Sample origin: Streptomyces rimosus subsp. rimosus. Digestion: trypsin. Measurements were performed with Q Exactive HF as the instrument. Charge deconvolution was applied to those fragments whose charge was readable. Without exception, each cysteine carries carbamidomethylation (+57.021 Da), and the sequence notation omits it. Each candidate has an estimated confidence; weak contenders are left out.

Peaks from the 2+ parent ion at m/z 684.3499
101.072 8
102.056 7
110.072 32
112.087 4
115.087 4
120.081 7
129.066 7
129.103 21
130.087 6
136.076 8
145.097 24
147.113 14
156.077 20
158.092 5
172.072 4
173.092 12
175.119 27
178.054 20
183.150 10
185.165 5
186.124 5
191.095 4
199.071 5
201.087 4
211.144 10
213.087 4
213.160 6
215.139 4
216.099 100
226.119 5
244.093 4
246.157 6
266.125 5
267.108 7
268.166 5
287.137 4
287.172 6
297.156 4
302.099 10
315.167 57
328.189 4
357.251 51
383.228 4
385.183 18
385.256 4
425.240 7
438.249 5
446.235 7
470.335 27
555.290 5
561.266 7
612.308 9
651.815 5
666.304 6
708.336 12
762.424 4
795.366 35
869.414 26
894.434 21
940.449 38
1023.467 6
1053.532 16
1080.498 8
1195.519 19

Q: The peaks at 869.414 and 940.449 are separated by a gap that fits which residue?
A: Taking the difference yields 71.035, in agreement with alanine (A), residue mass 71.037.

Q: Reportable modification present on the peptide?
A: No.

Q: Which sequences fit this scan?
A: TNVIAGEAGGITQH (99%)

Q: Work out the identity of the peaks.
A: imm Q (101.072); imm E (102.056); imm H (110.072); internal AG (129.066); y1 (156.077); internal EA-CO (173.092); internal VI-CO (185.165); b2-NH3 (199.071); internal EA (201.087); internal VI (213.160); internal IT (215.139); b2 (216.099); y2-H2O (266.125); y2-NH3 (267.108); a3 (287.172); b3-H2O (297.156); b3 (315.167); y3 (385.183); y5 (555.290); y6 (612.308); y8-NH3 (795.366); y9 (869.414); y10 (940.449); y11 (1053.532)